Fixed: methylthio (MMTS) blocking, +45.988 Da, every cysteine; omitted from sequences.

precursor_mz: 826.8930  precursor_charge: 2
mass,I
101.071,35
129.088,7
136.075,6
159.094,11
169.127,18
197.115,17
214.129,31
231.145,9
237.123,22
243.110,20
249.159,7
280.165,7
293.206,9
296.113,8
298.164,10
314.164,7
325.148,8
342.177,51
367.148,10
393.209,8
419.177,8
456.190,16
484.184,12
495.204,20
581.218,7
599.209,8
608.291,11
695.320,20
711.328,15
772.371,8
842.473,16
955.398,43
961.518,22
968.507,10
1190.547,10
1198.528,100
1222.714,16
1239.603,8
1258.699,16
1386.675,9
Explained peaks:
296.113 y2
367.148 y3
495.204 y4
608.291 y5
695.320 y6
955.398 y8
1198.528 y11
342.177 b3
711.328 y13-18^2+
325.148 b3-17
243.110 internal-NQ
101.071 immonium Q
ID: VNQIGSVMESIQACK (high, 99%)
Molecular formula: C67H117N19O23S3 | Explained intensity: 50% | Observed mass: 1651.771 Da

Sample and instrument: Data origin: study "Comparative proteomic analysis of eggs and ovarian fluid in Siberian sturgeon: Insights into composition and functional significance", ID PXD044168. Species sampled: Acipenser baerii. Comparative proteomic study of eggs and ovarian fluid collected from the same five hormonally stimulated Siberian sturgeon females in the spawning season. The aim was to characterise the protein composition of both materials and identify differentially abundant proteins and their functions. The proteins were cleaved with trypsin. Instrument used: Orbitrap Exploris 480.